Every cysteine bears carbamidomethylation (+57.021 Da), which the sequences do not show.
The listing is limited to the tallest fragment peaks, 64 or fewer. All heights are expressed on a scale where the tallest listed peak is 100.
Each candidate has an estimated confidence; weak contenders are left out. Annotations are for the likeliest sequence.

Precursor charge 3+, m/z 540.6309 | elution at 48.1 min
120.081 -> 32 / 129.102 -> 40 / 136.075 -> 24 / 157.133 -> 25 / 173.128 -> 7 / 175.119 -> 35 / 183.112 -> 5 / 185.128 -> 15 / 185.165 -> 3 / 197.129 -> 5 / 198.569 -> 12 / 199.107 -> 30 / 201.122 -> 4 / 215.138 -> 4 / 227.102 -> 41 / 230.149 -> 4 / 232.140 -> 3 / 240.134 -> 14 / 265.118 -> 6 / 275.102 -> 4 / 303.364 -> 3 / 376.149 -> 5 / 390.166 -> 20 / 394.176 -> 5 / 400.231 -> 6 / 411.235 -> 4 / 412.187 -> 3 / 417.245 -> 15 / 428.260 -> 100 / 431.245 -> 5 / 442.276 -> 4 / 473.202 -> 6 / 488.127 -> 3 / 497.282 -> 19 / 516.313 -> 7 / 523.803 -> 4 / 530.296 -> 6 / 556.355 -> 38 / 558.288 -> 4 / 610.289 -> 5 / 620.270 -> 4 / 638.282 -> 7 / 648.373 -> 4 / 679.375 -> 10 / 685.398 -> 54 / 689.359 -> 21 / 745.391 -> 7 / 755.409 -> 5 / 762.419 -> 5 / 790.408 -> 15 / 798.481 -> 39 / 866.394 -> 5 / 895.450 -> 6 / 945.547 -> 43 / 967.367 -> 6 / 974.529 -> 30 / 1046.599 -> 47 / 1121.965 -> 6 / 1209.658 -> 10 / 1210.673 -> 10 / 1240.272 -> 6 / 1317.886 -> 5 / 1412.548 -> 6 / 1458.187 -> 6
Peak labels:
175.119	y1
232.140	y2
428.260	y4
556.355	y5
685.398	y6
798.481	y7
945.547	y8
1046.599	y9
523.803	y9++
1209.658	y10
185.128	b2
411.235	y4-NH3
745.391	y13-NH3++
157.133	a2
197.129	int. PV
199.107	int. PE-CO
227.102	int. PE
265.118	int. YT
390.166	int. PEY
394.176	int. YTF-H2O
412.187	int. YTF
638.282	int. PEYTF
120.081	imm(F)
136.075	imm(Y)
Putative peptide: IAPEYTFIEKPVGR
Probability: 99%
Elemental formula: C76H118N18O21
Error: -0.6 ppm
Intensity explained: 64%
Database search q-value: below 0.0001
Protein: RNA helicase (G4V825)
Position in protein: 21-34
Organism: Schistosoma mansoni
Order not shown by the fragments: I1-A2, P3-E4, P11-V12

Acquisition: Species of origin: Schistosoma mansoni. Experimental condition: material: esophageal fragment of adult worm; time: adult, 45 days after mouse infection. Peptides were generated by digestion with trypsin. Instrument of acquisition: Q Exactive HF.